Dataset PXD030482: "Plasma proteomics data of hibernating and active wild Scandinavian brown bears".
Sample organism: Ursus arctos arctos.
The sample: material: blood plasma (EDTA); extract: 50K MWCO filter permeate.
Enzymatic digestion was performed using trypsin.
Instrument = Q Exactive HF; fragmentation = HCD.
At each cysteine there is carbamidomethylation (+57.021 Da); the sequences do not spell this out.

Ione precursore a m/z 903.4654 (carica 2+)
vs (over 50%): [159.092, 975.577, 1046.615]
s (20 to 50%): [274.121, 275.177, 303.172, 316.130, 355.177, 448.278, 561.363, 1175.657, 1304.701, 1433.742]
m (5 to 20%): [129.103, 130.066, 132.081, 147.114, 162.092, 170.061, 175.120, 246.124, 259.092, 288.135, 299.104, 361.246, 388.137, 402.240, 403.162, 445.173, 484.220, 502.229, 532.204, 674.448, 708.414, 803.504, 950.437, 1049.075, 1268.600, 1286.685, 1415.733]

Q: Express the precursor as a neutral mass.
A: Take the m/z, subtract 1.00728, multiply what remains by 2, and you get 1804.916 Da.

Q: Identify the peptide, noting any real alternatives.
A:
- VSWEEEAATELLSTLK - 99%

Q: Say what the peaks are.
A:
147.114 y1
361.246 y3
448.278 y4
561.363 y5
674.448 y6
975.577 y9
1046.615 y10
1175.657 y11
1304.701 y12
1433.742 y13
502.229 b4
129.103 y1-H2O
1286.685 y12-H2O
1415.733 y13-H2O
355.177 b3-H2O
484.220 b4-H2O
246.124 internal-SW-CO
259.092 internal-EE
274.121 internal-SW
288.135 internal-WE-CO
316.130 internal-WE
388.137 internal-EEE
403.162 internal-SWE
445.173 internal-WEE
532.204 internal-SWEE
159.092 imm(W)

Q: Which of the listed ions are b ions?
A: b4.

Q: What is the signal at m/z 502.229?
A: Ion b4 is the peak at m/z 502.229: the first 4 residues (VSWE), charge 1+.

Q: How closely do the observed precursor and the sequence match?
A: m/z calculated: 903.4620. Resulting error: +3.8 ppm.